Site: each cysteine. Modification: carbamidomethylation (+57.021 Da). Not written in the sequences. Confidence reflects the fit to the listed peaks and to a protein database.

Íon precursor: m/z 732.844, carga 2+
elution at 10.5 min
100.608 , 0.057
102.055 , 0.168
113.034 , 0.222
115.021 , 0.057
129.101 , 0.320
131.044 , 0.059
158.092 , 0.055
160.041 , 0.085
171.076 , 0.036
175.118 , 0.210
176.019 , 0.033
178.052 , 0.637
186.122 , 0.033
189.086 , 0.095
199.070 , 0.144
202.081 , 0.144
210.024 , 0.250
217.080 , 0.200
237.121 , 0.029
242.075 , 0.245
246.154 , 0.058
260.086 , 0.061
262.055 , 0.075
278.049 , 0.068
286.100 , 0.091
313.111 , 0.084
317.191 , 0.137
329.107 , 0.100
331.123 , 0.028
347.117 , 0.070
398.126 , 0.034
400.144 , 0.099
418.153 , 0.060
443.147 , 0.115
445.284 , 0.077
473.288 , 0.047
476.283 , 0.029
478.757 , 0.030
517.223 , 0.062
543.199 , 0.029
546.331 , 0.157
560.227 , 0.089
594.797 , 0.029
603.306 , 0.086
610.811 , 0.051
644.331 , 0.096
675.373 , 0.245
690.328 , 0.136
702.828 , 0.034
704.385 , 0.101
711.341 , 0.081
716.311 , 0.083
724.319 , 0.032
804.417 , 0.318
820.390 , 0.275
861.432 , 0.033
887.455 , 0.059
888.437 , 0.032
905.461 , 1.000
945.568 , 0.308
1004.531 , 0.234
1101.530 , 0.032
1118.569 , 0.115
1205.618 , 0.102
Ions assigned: y1 +R (175.12) | y2 +A (246.15) | y3 +A (317.19) | y4 +K (445.28) | y5 +T (546.33) | y6 +E (675.37) | y7 +E (804.42) | y8 +T (905.46) | y9 +V (1004.53) | y10 +N (1118.57) | y11^2 +S (603.31) | b1 +(+43.01)-S (131.04) | b2 +E (260.09) | b3 +S (347.12) | b5 +NV (560.23) | y1-NH3 (158.09) | y8-H2O (887.46) | y8-NH3 (888.44) | y11-NH3^2 (594.80) | b2-H2O (242.08) | b3-H2O (329.11) | b4-H2O (443.15) | b5-NH3 (543.20) | int(ES-CO) (189.09) | int(ES-H2O) (199.07) | int(SN) (202.08) | int(ES) (217.08) | int(ESN-H2O) (313.11) | int(ESN) (331.12) | immonium E (102.06)
Peptide matches:
1. (+43.01)-SESNVTEETKAAR (fairly confident)
Mods: carbamylation on the N-terminus
Share of listed intensity explained: 54%
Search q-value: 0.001
From protein: Small ribosomal subunit protein uS17 (rpsQ, Q9L0D1)
Taxon: Streptomyces coelicolor
Stretches of unproven order: none

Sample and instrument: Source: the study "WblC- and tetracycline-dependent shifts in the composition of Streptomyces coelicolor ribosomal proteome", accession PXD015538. Taxonomy: Streptomyces coelicolor A3(2). Conditions of this sample: strain: A3(2); material: 70S ribosome fraction; genotype: wild type; treatment: untreated. Protein cleavage by trypsin. Acquisition: HCD on Q Exactive.